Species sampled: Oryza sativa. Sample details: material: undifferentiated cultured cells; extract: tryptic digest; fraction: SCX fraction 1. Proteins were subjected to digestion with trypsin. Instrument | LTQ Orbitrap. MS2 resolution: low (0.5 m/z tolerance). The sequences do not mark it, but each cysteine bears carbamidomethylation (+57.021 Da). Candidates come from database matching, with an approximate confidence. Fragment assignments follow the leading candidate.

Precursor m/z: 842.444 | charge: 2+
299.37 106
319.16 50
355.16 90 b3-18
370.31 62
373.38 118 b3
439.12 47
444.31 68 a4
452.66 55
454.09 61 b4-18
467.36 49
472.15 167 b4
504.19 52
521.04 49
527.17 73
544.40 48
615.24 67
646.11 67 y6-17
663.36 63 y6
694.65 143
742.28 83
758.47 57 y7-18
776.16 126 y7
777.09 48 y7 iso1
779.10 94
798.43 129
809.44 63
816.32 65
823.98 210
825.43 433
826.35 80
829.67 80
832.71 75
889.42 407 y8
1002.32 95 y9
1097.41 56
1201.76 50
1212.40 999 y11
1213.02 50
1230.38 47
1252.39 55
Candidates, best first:
#1 EDQVPLIIIQDGESK, probability 90%
Modifications: none
Elemental formula: C73H122N18O27
Share of listed intensity explained: 50%
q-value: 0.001